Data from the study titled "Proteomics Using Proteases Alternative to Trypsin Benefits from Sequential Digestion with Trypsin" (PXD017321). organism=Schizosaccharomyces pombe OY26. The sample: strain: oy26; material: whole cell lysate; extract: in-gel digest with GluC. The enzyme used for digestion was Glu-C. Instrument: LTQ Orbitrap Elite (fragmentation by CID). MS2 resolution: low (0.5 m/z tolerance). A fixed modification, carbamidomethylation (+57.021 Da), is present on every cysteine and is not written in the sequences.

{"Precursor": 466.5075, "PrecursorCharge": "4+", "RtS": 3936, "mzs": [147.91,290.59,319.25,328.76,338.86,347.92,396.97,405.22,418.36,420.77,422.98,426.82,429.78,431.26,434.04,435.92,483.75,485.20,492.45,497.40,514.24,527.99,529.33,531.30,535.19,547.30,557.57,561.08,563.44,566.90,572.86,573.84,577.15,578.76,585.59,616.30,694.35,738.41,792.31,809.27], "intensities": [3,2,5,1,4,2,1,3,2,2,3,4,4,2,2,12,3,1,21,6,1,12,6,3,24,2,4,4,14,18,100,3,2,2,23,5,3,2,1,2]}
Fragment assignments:
  147.91 y1
  347.92 y5^2
  405.22 y6^2
  426.82 b8-18^2
  435.92 b8^2
  492.45 b9^2
  497.40 y8^2
  527.99 b10^2
  531.30 y4
  535.19 b14^3
  566.90 b15-18^3
  572.86 b15^3
  585.59 b11^2
  694.35 y5
  809.27 y6
Peptide call: LKGSIRQSLADYRNLE
Reliability: 90%
Modifications: none | Elemental formula: C80H135N25O26 | Calculated mass: 1862.0010 Da | Intensity explained: 75% | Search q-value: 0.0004 | Organism: Schizosaccharomyces pombe